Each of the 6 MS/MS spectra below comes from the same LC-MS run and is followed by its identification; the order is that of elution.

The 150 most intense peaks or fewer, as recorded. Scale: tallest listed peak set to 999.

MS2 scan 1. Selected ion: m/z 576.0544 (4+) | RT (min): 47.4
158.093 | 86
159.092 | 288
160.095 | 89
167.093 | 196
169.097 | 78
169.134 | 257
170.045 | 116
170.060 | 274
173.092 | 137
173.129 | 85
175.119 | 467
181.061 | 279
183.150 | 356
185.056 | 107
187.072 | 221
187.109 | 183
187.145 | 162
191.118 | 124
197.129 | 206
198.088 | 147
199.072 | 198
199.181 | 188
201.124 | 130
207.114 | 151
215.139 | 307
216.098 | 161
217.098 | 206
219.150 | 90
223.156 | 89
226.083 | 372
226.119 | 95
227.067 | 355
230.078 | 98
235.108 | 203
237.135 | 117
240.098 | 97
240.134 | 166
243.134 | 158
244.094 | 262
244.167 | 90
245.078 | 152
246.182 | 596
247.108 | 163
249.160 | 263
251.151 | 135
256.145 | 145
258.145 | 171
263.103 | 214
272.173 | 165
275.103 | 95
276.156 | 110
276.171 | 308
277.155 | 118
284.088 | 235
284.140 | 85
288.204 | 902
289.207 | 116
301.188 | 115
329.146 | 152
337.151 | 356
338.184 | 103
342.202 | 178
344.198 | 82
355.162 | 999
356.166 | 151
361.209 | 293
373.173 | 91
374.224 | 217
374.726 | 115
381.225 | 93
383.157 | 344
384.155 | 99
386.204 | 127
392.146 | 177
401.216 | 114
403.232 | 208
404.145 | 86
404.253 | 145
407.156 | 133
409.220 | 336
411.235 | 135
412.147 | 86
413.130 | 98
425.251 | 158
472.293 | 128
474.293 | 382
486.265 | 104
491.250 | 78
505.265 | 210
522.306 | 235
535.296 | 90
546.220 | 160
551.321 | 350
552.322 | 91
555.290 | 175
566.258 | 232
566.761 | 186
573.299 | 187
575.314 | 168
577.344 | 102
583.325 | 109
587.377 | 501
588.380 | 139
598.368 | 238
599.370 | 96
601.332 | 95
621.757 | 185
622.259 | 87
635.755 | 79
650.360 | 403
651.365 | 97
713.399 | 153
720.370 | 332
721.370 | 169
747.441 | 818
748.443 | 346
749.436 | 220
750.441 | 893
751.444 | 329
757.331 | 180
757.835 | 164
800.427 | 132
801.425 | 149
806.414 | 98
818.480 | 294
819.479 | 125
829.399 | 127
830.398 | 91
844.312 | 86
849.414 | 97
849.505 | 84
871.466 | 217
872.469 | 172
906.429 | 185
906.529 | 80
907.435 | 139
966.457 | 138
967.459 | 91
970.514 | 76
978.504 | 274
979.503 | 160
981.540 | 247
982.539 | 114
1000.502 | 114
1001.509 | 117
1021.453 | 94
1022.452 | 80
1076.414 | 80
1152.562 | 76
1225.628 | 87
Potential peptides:
1. ATVHIQVNDVNEYAPVFKEK (confident)
Modified residues: none | Elemental formula: C104H161N27O32 | Backbone bonds with an ion: 12 of 19 | Order not fixed by the main ion series: A1-T2, V3-H4, N8-D9, V10-E12, P15-V16, E19-K20
What each peak is: 173.092: b2, 244.167: a3, 258.145: y2-H2O, 276.156: y2, 374.224: y6 2+, 374.726: y6 2+ isotope, 381.225: a4, 404.253: y3, 409.220: b4, 522.306: b5, 551.321: y4, 552.322: y4 isotope, 650.360: b6, 651.365: b6 isotope, 747.441: y6, 748.443: y6 isotope, 749.436: b7, 818.480: y7, 819.479: y7 isotope, 978.504: b9, 979.503: b9 isotope, 981.540: y8, 982.539: y8 isotope

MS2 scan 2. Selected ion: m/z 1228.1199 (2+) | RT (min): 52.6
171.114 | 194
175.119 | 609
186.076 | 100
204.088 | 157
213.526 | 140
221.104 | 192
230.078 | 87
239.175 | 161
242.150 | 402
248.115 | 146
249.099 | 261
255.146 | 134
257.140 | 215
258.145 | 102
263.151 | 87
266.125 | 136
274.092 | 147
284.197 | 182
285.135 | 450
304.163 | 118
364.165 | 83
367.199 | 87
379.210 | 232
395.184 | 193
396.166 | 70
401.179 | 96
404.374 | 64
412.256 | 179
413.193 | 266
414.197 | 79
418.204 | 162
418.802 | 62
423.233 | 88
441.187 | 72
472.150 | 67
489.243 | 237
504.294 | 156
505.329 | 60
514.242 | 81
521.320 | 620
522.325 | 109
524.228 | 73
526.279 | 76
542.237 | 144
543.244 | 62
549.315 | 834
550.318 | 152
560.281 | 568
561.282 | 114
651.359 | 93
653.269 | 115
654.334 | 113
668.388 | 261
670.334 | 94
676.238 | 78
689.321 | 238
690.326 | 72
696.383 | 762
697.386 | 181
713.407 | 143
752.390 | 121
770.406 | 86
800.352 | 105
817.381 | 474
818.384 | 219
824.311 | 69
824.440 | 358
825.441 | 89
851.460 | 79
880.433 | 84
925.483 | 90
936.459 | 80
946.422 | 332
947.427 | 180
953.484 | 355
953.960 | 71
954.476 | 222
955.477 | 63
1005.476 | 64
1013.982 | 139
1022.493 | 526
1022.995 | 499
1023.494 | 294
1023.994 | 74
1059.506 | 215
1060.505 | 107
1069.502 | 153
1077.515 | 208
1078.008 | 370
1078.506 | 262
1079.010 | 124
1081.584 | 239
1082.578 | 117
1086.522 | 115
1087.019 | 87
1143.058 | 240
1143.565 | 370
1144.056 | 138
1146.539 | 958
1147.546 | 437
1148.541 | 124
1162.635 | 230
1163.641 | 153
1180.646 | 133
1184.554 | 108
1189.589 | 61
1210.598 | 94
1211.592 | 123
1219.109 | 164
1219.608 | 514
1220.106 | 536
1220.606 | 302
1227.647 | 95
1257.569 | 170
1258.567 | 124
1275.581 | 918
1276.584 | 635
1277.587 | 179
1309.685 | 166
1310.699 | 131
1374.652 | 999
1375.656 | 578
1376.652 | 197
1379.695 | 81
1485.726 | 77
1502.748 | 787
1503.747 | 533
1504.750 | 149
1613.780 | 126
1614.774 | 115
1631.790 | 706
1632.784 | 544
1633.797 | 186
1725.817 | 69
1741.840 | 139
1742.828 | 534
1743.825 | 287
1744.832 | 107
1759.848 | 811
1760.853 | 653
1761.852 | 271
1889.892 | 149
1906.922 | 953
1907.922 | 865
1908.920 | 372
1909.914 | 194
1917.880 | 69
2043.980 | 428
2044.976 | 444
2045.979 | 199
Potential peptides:
1. AVIQHFQEKVESLEQEAANER (confident)
Modified residues: none | Elemental formula: C105H167N31O37 | Backbone bonds with an ion: 19 of 20 | Order not fixed by the main ion series: A1-V2
What each peak is: 171.114: b2, 175.119: y1, 242.150: int(IQ), 257.140: int(HF-CO), 258.145: int(EK), 266.125: int(QH), 284.197: b3, 285.135: int(HF), 304.163: y2, 379.210: int(IQH), 401.179: y3-NH3, 412.256: b4, 413.193: int(QHF), 414.197: int(QHF) isotope, 418.204: y3, 489.243: y4, 521.320: a5, 522.325: a5 isotope, 526.279: int(IQHF), 542.237: int(HFQE), 543.244: int(HFQE) isotope, 549.315: b5, 550.318: b5 isotope, 560.281: y5, 561.282: y5 isotope, 668.388: a6, 689.321: y6, 690.326: y6 isotope, 696.383: b6, 697.386: b6 isotope, 800.352: y7-NH3, 817.381: y7, 818.384: y7 isotope, 824.440: b7, 825.441: b7 isotope, 880.433: y15 2+, 936.459: b8-NH3, 946.422: y8, 947.427: y8 isotope, 953.484: b8, 953.960: y16 2+, 1013.982: y17-NH3 2+, 1022.493: y17 2+, 1022.995: y17 2+ isotope, 1023.494: y17 2+ 2nd isotope, 1023.994: y17 2+ 3rd isotope, 1059.506: y9, 1060.505: y9 isotope, 1077.515: y18-H2O 2+, 1078.008: y18-NH3 2+, 1078.506: y18-NH3 2+ isotope, 1079.010: y18-NH3 2+ 2nd isotope, 1081.584: b9, 1086.522: y18 2+, 1087.019: y18 2+ isotope, 1143.058: y19 2+, 1143.565: y19 2+ isotope, 1144.056: y19 2+ 2nd isotope, 1146.539: y10, 1147.546: y10 isotope, 1148.541: y10 2nd isotope, 1162.635: b10-H2O, 1163.641: b10-H2O isotope, 1180.646: b10, 1219.109: prec-H2O 2+, 1219.608: prec-NH3 2+, 1220.106: prec-NH3 2+ isotope, 1220.606: prec-NH3 2+ 2nd isotope, 1257.569: y11-H2O, 1258.567: y11-H2O isotope, 1275.581: y11, 1276.584: y11 isotope, 1277.587: y11 2nd isotope, 1309.685: b11, 1310.699: b11 isotope, 1374.652: y12, 1375.656: y12 isotope, 1376.652: y12 2nd isotope, 1379.695: b12-NH3, 1485.726: y13-NH3, 1502.748: y13, 1503.747: y13 isotope, 1504.750: y13 2nd isotope, 1613.780: y14-H2O, 1614.774: y14-H2O isotope, 1631.790: y14, 1632.784: y14 isotope, 1633.797: y14 2nd isotope, 1741.840: y15-H2O, 1742.828: y15-NH3, 1743.825: y15-NH3 isotope, 1744.832: y15-NH3 2nd isotope, 1759.848: y15, 1760.853: y15 isotope, 1761.852: y15 2nd isotope, 1889.892: y16-NH3, 1906.922: y16, 1907.922: y16 isotope, 1908.920: y16 2nd isotope, 1909.914: y16 3rd isotope, 2043.980: y17, 2044.976: y17 isotope, 2045.979: y17 2nd isotope

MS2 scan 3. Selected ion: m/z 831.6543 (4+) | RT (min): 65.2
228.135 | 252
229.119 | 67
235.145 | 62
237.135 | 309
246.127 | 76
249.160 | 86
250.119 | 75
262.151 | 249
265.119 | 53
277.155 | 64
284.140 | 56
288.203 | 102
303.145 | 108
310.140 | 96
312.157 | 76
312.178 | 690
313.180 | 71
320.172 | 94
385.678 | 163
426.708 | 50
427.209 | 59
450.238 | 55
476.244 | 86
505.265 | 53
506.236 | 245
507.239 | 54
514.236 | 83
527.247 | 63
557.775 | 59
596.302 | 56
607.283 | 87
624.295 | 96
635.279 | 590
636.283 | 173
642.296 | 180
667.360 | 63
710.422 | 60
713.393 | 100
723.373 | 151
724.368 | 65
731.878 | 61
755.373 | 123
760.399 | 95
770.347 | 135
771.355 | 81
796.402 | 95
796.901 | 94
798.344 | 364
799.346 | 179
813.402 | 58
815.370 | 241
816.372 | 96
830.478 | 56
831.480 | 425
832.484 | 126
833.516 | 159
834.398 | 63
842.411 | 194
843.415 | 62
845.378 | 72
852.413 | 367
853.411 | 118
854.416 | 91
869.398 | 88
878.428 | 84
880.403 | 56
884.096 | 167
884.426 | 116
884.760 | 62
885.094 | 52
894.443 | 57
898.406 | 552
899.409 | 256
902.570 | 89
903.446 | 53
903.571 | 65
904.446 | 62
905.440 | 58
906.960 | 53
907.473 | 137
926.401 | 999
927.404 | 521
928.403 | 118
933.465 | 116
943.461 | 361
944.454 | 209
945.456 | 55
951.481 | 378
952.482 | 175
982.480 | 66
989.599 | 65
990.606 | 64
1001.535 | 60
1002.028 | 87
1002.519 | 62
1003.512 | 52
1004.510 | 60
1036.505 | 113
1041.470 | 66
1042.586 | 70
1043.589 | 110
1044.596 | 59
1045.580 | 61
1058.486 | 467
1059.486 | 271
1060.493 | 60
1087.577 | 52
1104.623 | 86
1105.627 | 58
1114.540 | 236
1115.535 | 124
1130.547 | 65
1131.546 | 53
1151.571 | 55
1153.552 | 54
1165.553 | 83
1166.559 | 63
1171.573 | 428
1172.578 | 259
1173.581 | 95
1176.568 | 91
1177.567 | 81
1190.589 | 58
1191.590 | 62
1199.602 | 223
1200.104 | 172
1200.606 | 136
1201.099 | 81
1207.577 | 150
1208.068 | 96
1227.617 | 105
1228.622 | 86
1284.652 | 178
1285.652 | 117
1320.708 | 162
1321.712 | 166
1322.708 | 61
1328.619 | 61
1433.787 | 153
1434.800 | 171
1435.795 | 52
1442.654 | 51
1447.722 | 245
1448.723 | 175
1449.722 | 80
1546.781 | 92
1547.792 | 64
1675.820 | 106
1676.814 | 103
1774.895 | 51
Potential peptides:
1. YRADEYQPPDGGSLVEVYLLDTSIQSDHR (confident)
Modified residues: none | Elemental formula: C145H219N39O51 | Backbone bonds with an ion: 19 of 28 | Order not fixed by the main ion series: Y1-R2, A3-D4, P8-L14, H28-R29
What each peak is: 229.119: int(VE), 249.160: int(YL-CO), 277.155: int(YL), 303.145: b2-NH3, 310.140: int(PPD), 312.178: y2, 313.180: y2 isotope, 320.172: b2, 427.209: y3, 505.265: int(EVYL), 506.236: b4, 507.239: b4 isotope, 514.236: y4, 527.247: int(PDGGSL), 607.283: a5, 635.279: b5, 636.283: b5 isotope, 642.296: y5, 724.368: y12 2+, 755.373: y6, 770.347: a6, 771.355: a6 isotope, 798.344: b6, 799.346: b6 isotope, 842.411: y7, 843.415: y7 isotope, 880.403: b16-H2O 2+, 898.406: a7, 899.409: a7 isotope, 926.401: b7, 927.404: b7 isotope, 928.403: b7 2nd isotope, 943.461: y8, 1036.505: y19-NH3 2+, 1041.470: y9-NH3, 1058.486: y9, 1059.486: y9 isotope, 1060.493: y9 2nd isotope, 1153.552: y10-H2O, 1171.573: y10, 1172.578: y10 isotope, 1173.581: y10 2nd isotope, 1190.589: y22-H2O 2+, 1199.602: y22 2+, 1200.104: y22 2+ isotope, 1200.606: y22 2+ 2nd isotope, 1201.099: y22 2+ 3rd isotope, 1284.652: y11, 1285.652: y11 isotope, 1447.722: y12, 1448.723: y12 isotope, 1449.722: y12 2nd isotope, 1546.781: y13, 1547.792: y13 isotope, 1675.820: y14, 1676.814: y14 isotope, 1774.895: y15

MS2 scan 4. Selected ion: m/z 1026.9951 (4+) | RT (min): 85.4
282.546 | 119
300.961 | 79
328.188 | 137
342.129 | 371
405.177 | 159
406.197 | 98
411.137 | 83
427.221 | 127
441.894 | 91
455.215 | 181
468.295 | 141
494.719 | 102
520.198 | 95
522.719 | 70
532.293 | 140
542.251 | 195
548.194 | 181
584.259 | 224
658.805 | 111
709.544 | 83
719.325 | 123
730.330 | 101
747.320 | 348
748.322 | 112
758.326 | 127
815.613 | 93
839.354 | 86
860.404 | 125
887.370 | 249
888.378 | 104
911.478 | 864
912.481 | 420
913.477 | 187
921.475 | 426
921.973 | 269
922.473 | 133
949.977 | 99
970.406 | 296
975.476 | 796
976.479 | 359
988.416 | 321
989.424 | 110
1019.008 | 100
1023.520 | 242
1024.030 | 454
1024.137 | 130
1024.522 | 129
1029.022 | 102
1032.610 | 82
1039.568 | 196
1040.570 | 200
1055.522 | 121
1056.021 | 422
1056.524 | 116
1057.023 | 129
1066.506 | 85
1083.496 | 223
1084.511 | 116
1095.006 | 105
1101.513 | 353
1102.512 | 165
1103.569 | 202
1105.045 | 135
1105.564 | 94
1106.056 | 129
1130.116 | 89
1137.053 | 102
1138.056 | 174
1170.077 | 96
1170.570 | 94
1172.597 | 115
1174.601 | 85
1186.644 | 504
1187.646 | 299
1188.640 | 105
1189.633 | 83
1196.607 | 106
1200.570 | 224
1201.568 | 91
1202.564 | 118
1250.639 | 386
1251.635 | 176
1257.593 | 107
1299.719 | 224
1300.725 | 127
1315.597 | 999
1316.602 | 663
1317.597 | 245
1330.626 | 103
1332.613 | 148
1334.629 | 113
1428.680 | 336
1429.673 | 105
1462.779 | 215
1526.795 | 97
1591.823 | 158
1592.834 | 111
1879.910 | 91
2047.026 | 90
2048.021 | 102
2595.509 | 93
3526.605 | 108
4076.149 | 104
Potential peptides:
1. SYC[Carbamidomethyl]HPIETLVDIFQEYPDEIEYIFKPSC[Carbamidomethyl]VPLM[Oxidation]R (confident)
Modified residues: carbamidomethylation on C3, carbamidomethylation on C28 and oxidation on M32 | Elemental formula: C187H278N42O56S3 | Backbone bonds with an ion: 16 of 32 | Order not fixed by the main ion series: S1-C3, P5-I6, F13-E15, P17-E21, Y22-I23, P26-V29, P30-R33
What each peak is: 328.188: int(LVD), 342.129: int(PDE), 405.177: int(FQE), 406.197: int(IEY), 411.137: b3, 455.215: int(PDEI), 468.295: y4-CH4SO, 494.719: b8 2+, 520.198: a4, 532.293: y4, 542.251: b9-H2O 2+, 548.194: b4, 584.259: int(PDEIE), 730.330: a6, 747.320: int(PDEIEY), 748.322: int(PDEIEY) isotope, 758.326: b6, 860.404: y7-H2O, 887.370: b7, 888.378: b7 isotope, 911.478: y8-CH4SO, 912.481: y8-CH4SO isotope, 913.477: y8-CH4SO 2nd isotope, 970.406: b8-H2O, 975.476: y8, 976.479: y8 isotope, 988.416: b8, 989.424: b8 isotope, 1023.520: y17-CH4SO 2+, 1024.030: y17-CH4SO 2+ isotope, 1039.568: y9-CH4SO, 1040.570: y9-CH4SO isotope, 1055.522: y17 2+, 1083.496: b9-H2O, 1101.513: b9, 1102.512: b9 isotope, 1103.569: y9, 1137.053: y18 2+, 1186.644: y10-CH4SO, 1187.646: y10-CH4SO isotope, 1188.640: y10-CH4SO 2nd isotope, 1189.633: y10-CH4SO 3rd isotope, 1200.570: b10, 1201.568: b10 isotope, 1202.564: b10 2nd isotope, 1250.639: y10, 1251.635: y10 isotope, 1299.719: y11-CH4SO, 1300.725: y11-CH4SO isotope, 1315.597: b11, 1316.602: b11 isotope, 1317.597: b11 2nd isotope, 1330.626: y21-NH3 2+, 1428.680: b12, 1429.673: b12 isotope, 1462.779: y12-CH4SO, 1526.795: y12, 1591.823: y13-CH4SO, 1592.834: y13-CH4SO isotope

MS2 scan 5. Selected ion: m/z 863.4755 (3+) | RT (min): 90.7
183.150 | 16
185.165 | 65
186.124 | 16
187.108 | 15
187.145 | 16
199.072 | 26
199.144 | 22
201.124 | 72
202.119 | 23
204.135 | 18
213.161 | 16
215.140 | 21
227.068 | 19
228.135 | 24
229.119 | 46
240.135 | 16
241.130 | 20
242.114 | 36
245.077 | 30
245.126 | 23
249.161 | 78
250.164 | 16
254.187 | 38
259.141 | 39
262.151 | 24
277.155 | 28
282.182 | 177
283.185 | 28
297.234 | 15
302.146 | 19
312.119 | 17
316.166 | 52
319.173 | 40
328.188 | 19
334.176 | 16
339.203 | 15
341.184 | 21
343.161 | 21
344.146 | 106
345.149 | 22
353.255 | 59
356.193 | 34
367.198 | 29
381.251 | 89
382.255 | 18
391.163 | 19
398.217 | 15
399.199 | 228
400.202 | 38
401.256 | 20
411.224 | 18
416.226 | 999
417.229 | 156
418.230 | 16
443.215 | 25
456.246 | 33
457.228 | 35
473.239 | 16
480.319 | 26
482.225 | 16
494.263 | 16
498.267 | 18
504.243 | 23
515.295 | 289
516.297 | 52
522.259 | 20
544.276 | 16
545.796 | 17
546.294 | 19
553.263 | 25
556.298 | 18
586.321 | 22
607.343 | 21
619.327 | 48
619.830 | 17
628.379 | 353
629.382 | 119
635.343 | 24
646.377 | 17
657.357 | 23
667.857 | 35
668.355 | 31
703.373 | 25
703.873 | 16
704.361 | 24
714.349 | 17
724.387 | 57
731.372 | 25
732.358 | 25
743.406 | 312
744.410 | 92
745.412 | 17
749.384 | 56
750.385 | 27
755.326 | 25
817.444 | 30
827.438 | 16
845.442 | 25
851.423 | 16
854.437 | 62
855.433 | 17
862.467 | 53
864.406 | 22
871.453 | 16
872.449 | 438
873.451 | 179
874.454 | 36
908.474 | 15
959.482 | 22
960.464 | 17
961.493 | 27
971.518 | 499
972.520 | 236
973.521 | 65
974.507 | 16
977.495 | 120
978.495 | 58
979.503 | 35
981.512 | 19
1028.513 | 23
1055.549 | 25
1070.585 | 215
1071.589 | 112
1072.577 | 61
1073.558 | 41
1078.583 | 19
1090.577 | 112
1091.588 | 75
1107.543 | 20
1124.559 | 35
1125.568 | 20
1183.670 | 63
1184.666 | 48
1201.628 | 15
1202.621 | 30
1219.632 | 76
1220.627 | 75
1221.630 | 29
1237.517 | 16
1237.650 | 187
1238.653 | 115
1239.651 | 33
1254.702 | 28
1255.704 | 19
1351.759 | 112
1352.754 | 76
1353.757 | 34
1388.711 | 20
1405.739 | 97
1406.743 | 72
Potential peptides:
1. LYGSTLNIDLFPALVVEDLVPGSR (confident)
Modified residues: none | Elemental formula: C119H190N28O36 | Backbone bonds with an ion: 19 of 23 | Order not fixed by the main ion series: L1-Y2, S4-T5, I8-D9, S23-R24
What each peak is: 185.165: int(LV-CO), 187.145: int(TL-CO), 199.144: int(VV), 201.124: int(ID-CO), 213.161: int(LV), 215.140: int(TL), 227.068: int(ED-H2O), 228.135: int(LN), 229.119: int(ID), 242.114: int(PGS), 245.077: int(ED), 245.126: y2-NH3, 249.161: a2, 250.164: a2 isotope, 262.151: y2, 277.155: b2, 282.182: int(PAL), 283.185: int(PAL) isotope, 302.146: y3-NH3, 316.166: b3-H2O, 319.173: y3, 328.188: int(VVE), 334.176: b3, 341.184: int(VPGS), 343.161: int(NID), 344.146: int(VED), 345.149: int(VED) isotope, 381.251: int(PALV), 382.255: int(PALV) isotope, 398.217: y4-H2O, 399.199: y4-NH3, 400.202: y4-NH3 isotope, 416.226: y4, 417.229: y4 isotope, 418.230: y4 2nd isotope, 443.215: int(VVED), 456.246: int(LNID), 457.228: int(VEDL), 473.239: int(DLFP), 480.319: int(PALVV), 494.263: a5, 498.267: y5-NH3, 504.243: b5-H2O, 515.295: y5, 516.297: y5 isotope, 522.259: b5, 607.343: a6, 628.379: y6, 629.382: y6 isotope, 635.343: b6, 731.372: b7-H2O, 732.358: b7-NH3, 743.406: y7, 744.410: y7 isotope, 745.412: y7 2nd isotope, 749.384: b7, 750.385: b7 isotope, 845.442: b8-NH3, 854.437: y8-H2O, 855.433: y8-H2O isotope, 872.449: y8, 873.451: y8 isotope, 874.454: y8 2nd isotope, 959.482: b9-H2O, 960.464: b9-NH3, 971.518: y9, 972.520: y9 isotope, 973.521: y9 2nd isotope, 977.495: b9, 978.495: b9 isotope, 979.503: b9 2nd isotope, 1070.585: y10, 1071.589: y10 isotope, 1072.577: b10-H2O, 1073.558: b10-NH3, 1090.577: b10, 1091.588: b10 isotope, 1183.670: y11, 1184.666: y11 isotope, 1219.632: b11-H2O, 1220.627: b11-H2O isotope, 1221.630: b11-H2O 2nd isotope, 1237.650: b11, 1238.653: b11 isotope, 1239.651: b11 2nd isotope, 1254.702: y12, 1255.704: y12 isotope, 1351.759: y13, 1352.754: y13 isotope, 1353.757: y13 2nd isotope, 1388.711: b13-NH3, 1405.739: b13, 1406.743: b13 isotope

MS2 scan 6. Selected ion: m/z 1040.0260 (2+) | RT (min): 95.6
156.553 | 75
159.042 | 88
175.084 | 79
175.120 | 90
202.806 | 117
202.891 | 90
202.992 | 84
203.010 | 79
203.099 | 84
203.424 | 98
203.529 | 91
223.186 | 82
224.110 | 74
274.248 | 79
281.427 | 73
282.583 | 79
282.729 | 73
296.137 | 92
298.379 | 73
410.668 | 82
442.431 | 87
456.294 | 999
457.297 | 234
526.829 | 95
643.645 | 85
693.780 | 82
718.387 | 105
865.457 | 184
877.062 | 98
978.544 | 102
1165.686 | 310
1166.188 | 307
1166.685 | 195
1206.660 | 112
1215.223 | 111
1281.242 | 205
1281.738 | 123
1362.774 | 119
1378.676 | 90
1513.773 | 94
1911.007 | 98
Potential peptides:
1. FGIFTC[Carbamidomethyl]FDILFFDPAIR (fairly confident)
Modified residues: carbamidomethylation on C6 | Elemental formula: C102H143N21O24S | Backbone bonds with an ion: 7 of 16 | Order not fixed by the main ion series: F1-T5, C6-F7, D8-I9, F12-D13, P14-I16
What each peak is: 175.120: y1, 456.294: y4, 457.297: y4 isotope, 718.387: y6, 865.457: y7, 978.544: y8, 1206.660: y10, 1513.773: y12

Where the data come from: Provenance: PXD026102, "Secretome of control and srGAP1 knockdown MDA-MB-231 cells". Sample source (organism): Homo sapiens. The study asks how knockdown of the Rho GTPase-activating protein srGAP1 changes the proteins secreted by MDA-MB-231 breast cancer cells, in relation to metastasis. Conditioned media from control and srGAP1 shRNA knockdown cells were compared by label-free proteomics, with three biological replicates each measured in technical duplicate. Conditions of this sample: strain: MDA-MB-231; material: conditioned medium (secretome); health: breast cancer; time: 48 h conditioning. Proteins were digested with trypsin. Mass spectrometer used: Q Exactive HF.